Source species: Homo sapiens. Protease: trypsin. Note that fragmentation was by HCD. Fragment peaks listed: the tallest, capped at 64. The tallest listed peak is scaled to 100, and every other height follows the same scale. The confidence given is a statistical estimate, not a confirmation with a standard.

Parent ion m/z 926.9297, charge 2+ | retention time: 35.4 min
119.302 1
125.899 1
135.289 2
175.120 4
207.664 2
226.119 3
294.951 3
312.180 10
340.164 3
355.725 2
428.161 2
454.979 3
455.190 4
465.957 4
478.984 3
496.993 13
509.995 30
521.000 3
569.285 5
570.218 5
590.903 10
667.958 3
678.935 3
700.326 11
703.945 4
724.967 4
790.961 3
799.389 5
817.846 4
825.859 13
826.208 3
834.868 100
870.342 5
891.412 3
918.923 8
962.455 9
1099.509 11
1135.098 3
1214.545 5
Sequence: ALPQNDDHYVMQEHR
Estimated probability: 99%
Elemental formula: C78H117N25O26S
Calculated mass: 1851.8322 Da
Precursor mass error: +6.8 ppm
Protein match: Activated CDC42 kinase 1 (TNK2, Q07912)
Location: 276-290
Taxon: Homo sapiens
Precursor neutral mass: 1851.845 Da
Stretches of unproven order: A1-L2, P3-D6, Q12-E13
Peak annotations:
- 175.120: y1
- 226.119: int PQ
- 312.180: y2
- 340.164: int PQN
- 455.190: int PQND
- 569.285: y4
- 570.218: int PQNDD
- 700.326: y5
- 799.389: y6
- 825.859: y13-H2O²⁺
- 834.868: y13²⁺
- 891.412: b8
- 962.455: y7
- 1099.509: y8
- 1214.545: y9